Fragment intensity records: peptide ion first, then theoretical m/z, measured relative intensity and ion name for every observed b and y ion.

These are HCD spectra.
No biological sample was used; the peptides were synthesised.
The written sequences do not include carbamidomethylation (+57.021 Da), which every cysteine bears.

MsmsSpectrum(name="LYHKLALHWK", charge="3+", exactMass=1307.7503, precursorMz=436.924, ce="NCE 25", m_z=np.array([147.113, 235.629, 277.155, 292.171, 327.690, 328.200, 333.192, 363.719, 384.232, 414.214, 420.261, 448.279, 470.251, 488.790, 516.809, 542.309, 581.830, 583.335, 598.340, 654.372, 726.430, 767.456, 895.551]), rel_int=np.array([58, 43, 87, 14, 29, 43, 116, 43, 43, 43, 29, 116, 87, 72, 999, 43, 43, 72, 565, 101, 29, 130, 101]), annotation=["y1", "y3 2+", "b2", "y4 2+", "y5 2+", "b5 2+", "y2", "b6 2+", "y6 2+", "b3", "b7 2+", "y7 2+", "y3", "b8 2+", "y8 2+", "b4", "b9 2+", "y4", "y9 2+", "y5", "b6", "y6", "y7"])

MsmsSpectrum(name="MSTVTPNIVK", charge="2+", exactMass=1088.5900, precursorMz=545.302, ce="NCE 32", m_z=np.array([147.113, 219.080, 246.181, 320.127, 336.208, 359.265, 436.266, 473.308, 520.244, 570.361, 671.409, 731.339, 770.477, 844.423, 871.525, 958.557]), rel_int=np.array([200, 300, 100, 70, 30, 40, 20, 60, 20, 729, 999, 20, 420, 30, 589, 559]), annotation=["y1", "b2", "y2", "b3", "y6 2+", "y3", "y8 2+", "y4", "b5", "y5", "y6", "b7", "y7", "b8", "y8", "y9"])

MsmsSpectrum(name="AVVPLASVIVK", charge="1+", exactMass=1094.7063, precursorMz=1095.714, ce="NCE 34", m_z=np.array([147.113, 171.113, 246.181, 270.181, 359.265, 367.234, 458.334, 545.366, 551.355, 616.403, 638.387, 737.456, 826.540, 850.540]), rel_int=np.array([90, 180, 180, 170, 310, 140, 110, 300, 330, 210, 579, 330, 999, 220]), annotation=["y1", "b2", "y2", "b3", "y3", "b4", "y4", "y5", "b6", "y6", "b7", "b8", "y8", "b9"])

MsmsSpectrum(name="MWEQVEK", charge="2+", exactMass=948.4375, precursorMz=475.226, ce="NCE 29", m_z=np.array([147.113, 276.155, 318.127, 375.224, 409.706, 447.170, 503.282, 575.228, 632.325, 674.297, 818.404]), rel_int=np.array([120, 140, 210, 180, 50, 30, 180, 30, 999, 10, 979]), annotation=["y1", "y2", "b2", "y3", "y6 2+", "b3", "y4", "b4", "y5", "b5", "y6"])

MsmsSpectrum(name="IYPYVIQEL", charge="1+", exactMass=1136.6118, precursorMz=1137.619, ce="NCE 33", m_z=np.array([132.102, 277.155, 374.207, 389.203, 502.287, 537.271, 636.339, 749.423, 861.472, 1006.524]), rel_int=np.array([309, 844, 714, 321, 95, 380, 999, 190, 380, 48]), annotation=["y1", "b2", "b3", "y3", "y4", "b4", "b5", "b6", "y7", "b8"])

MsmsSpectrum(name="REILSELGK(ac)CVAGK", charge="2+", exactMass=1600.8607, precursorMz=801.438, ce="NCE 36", m_z=np.array([147.113, 204.134, 275.171, 286.151, 374.240, 399.235, 512.319, 534.270, 599.351, 728.394, 761.397, 841.478, 898.499, 1068.605, 1090.556, 1228.635, 1327.704, 1398.741, 1455.762]), rel_int=np.array([410, 909, 919, 70, 130, 90, 260, 110, 110, 709, 80, 410, 679, 999, 70, 569, 140, 260, 110]), annotation=["y1", "y2", "y3", "b2", "y4", "b3", "b4", "y5", "b5", "b6", "y7", "b7", "b8", "b9", "y10", "b10", "b11", "b12", "b13"])

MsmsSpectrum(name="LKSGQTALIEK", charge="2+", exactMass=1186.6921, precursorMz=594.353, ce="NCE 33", m_z=np.array([147.113, 242.186, 276.155, 329.218, 389.239, 502.324, 514.298, 537.811, 573.361, 674.408, 686.383, 799.467, 802.467, 859.488, 912.551, 946.520, 1074.615]), rel_int=np.array([180, 290, 160, 70, 130, 70, 30, 450, 70, 90, 60, 90, 30, 170, 50, 999, 30]), annotation=["y1", "b2", "y2", "b3", "y3", "y4", "b5", "y10 2+", "y5", "y6", "b7", "b8", "y7", "y8", "b9", "y9", "y10"])

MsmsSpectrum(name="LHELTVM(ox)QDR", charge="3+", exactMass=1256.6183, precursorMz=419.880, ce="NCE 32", m_z=np.array([175.119, 251.150, 283.124, 290.146, 332.658, 380.193, 418.204, 420.718, 493.277, 565.240, 594.325, 664.308, 693.393]), rel_int=np.array([599, 709, 90, 200, 60, 559, 929, 80, 270, 999, 430, 100, 170]), annotation=["y1", "b2", "y4 2+", "y2", "y5 2+", "b3", "y3", "b7 2+", "b4", "y4", "b5", "y5", "b6"])